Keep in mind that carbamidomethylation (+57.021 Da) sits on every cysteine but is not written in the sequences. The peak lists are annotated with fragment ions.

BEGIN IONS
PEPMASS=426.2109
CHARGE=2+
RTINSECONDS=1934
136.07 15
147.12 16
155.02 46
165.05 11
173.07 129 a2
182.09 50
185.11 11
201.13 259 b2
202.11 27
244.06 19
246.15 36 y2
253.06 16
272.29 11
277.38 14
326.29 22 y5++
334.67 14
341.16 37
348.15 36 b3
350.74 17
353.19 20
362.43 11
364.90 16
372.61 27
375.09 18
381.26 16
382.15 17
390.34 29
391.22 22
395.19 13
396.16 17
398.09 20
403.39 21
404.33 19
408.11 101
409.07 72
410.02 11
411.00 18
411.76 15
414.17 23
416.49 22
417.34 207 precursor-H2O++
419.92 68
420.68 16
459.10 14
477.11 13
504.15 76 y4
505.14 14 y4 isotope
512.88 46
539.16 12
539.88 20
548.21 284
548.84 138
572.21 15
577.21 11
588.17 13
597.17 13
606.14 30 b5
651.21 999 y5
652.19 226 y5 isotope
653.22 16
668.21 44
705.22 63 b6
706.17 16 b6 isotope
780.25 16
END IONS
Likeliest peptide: AEFEEVK (confidence 0.99)
Formula: C38H58N8O14
Calculated monoisotopic mass: 850.4072 Da
Bonds covered: 4 of 6
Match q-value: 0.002
Protein match: Chaperone protein DnaK (dnaK, P0A6Z0)
Observed mass: 850.407 Da

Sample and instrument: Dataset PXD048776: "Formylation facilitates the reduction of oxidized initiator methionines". Source species: Escherichia coli. Conditions of this sample: method: C18 nanoLC, Orbitrap Fusion Lumos, positive mode, DDA CID. Protein cleavage by trypsin. Fragmented using CID. Low-resolution MS/MS; allow 0.5 m/z on fragment masses.